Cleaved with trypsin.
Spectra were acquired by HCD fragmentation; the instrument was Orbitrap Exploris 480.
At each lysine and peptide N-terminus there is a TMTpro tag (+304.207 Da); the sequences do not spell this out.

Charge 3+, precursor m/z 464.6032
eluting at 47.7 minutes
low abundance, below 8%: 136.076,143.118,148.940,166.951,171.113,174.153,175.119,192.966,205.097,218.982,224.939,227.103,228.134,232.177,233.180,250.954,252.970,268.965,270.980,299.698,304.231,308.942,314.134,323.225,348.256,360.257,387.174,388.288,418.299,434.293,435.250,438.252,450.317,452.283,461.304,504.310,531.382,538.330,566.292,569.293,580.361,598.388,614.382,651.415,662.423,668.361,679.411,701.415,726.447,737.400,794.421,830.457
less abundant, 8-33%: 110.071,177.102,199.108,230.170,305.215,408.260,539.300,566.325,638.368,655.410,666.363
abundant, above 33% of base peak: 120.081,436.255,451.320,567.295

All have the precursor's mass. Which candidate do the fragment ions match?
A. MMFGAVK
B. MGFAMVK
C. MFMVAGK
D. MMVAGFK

(D)
Looking at matched b and y ions, we get 3 for A, 2 for B, 2 for C and 10 for D.

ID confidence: 0.99
Matched peaks: [(120.081, "imm. F"), (567.295, "b2"), (451.320, "y1"), (436.255, "b1"), (666.363, "b3"), (177.102, "internal-GF-CO"), (305.215, "whole tag"), (655.410, "y3"), (408.260, "a1"), (539.300, "a2"), (638.368, "a3"), (598.388, "y2"), (726.447, "y4"), (794.421, "b5"), (737.400, "b4"), (299.698, "y2++"), (205.097, "internal-GF"), (143.118, "internal-VA-CO"), (228.134, "internal-VAG"), (171.113, "internal-VA"), (434.293, "y1-NH3")]